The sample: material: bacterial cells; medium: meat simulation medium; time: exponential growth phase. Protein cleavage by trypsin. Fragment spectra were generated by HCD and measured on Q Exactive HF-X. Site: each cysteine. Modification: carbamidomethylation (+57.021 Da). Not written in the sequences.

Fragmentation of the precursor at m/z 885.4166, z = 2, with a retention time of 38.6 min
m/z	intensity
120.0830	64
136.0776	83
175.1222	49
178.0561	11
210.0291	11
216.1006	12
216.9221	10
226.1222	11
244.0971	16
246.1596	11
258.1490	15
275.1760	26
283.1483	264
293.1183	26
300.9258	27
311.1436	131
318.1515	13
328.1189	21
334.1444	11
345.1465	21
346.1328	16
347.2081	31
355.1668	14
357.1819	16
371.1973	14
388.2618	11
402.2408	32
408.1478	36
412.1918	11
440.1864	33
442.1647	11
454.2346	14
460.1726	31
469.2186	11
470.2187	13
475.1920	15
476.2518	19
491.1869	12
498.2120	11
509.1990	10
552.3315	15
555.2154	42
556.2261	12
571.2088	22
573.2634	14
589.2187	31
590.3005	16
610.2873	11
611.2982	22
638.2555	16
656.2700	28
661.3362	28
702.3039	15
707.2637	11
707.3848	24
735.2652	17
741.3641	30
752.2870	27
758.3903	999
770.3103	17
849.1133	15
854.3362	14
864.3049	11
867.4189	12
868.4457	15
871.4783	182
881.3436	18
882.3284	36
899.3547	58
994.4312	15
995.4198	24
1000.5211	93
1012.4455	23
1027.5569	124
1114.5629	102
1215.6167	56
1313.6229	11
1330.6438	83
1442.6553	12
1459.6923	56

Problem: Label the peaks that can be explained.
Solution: 175.1222 -> y1, 246.1596 -> y2, 347.2081 -> y3, 476.2518 -> y4, 590.3005 -> y5, 661.3362 -> y6, 758.3903 -> y7, 871.4783 -> y8, 1000.5211 -> y9, 1114.5629 -> y10, 1215.6167 -> y11, 1330.6438 -> y12, 1459.6923 -> y13, 311.1436 -> b2, 440.1864 -> b3, 555.2154 -> b4, 656.2700 -> b5, 770.3103 -> b6, 899.3547 -> b7, 1012.4455 -> b8, 573.2634 -> y5-NH3, 741.3641 -> y7-NH3, 1313.6229 -> y12-NH3, 1442.6553 -> y13-NH3, 638.2555 -> b5-H2O, 881.3436 -> b7-H2O, 882.3284 -> b7-NH3, 994.4312 -> b8-H2O, 995.4198 -> b8-NH3, 283.1483 -> a2, 412.1918 -> a3, 216.1006 -> internal-TN, 244.0971 -> internal-NE, 293.1183 -> internal-YE, 345.1465 -> internal-TNE, 357.1819 -> internal-NEI, 408.1478 -> internal-YED, 454.2346 -> internal-NEIP, 460.1726 -> internal-EDTN, 509.1990 -> internal-YEDT, 120.0830 -> immonium F, 136.0776 -> immonium Y

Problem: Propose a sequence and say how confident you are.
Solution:
1. FYEDTNEIPANETAR (99%)

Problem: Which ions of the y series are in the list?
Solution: y1, y2, y3, y4, y5, y6, y7, y8, y9, y10, y11, y12 and y13.